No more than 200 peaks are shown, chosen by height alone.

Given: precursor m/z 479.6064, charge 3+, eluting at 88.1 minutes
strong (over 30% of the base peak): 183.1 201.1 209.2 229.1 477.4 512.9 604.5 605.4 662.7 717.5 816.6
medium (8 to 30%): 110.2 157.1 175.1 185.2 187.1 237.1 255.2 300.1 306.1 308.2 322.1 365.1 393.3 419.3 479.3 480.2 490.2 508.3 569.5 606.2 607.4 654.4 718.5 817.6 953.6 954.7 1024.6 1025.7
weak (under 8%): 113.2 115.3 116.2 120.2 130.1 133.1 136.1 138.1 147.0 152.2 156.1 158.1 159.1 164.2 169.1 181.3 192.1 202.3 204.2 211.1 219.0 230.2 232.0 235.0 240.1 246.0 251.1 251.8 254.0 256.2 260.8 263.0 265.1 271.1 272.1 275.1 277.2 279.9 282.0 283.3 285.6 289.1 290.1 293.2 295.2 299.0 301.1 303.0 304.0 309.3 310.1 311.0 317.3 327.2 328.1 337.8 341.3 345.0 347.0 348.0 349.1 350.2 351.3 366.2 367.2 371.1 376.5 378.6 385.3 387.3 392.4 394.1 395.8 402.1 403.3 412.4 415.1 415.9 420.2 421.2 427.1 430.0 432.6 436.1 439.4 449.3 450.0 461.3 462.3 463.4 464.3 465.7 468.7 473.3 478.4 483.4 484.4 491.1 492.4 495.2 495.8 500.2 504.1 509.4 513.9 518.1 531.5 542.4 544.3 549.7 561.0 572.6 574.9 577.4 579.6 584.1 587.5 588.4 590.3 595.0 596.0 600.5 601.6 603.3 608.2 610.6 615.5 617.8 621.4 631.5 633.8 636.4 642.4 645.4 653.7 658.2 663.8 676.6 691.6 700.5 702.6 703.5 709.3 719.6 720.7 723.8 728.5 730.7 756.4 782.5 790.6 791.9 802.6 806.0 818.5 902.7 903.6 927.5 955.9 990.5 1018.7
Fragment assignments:
m/z 175.1: y1 +R
m/z 306.1: y2 +M
m/z 419.3: y3 +L
m/z 490.2: y4 +A
m/z 604.5: y5 +N
m/z 717.5: y6 +L
m/z 816.6: y7 +V
m/z 953.6: y8 +H
m/z 477.4: y8^2
m/z 1024.6: y9 +A
m/z 512.9: y9^2
m/z 569.5: y10^2 +L
m/z 662.7: y12^2 +DA
m/z 229.1: b2 +LD
m/z 300.1: b3 +A
m/z 484.4: b5 +LA
m/z 621.4: b6 +H
m/z 1018.7: b10
m/z 157.1: y1-18
m/z 201.1: a2
m/z 110.2: imm. H
m/z 420.2: y3 M+1
m/z 491.1: y4 M+1
m/z 605.4: y5 M+1
m/z 718.5: y6 M+1
m/z 817.6: y7 M+1
m/z 954.7: y8 M+1
m/z 1025.7: y9 M+1
Candidates:
1. LDALAHVLNALMR, probability 99%
Molecular formula: C63H109N19O17S
Calculated mass: 1435.7970 Da
Precursor mass error: +0.3 ppm
Cleavages seen: 12 of 12
Observed mass: 1435.797 Da
Order not shown by the fragments: none

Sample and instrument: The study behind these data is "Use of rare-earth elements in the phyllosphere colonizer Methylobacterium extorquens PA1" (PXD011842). organism=Methylorubrum extorquens PA1. Experimental condition: strain: PA1; material: bacterial cells. Digestion: trypsin. The peptide ions were fragmented by HCD; the mass spectrometer was Orbitrap Fusion. Expect fragment mass errors of up to 0.5 m/z.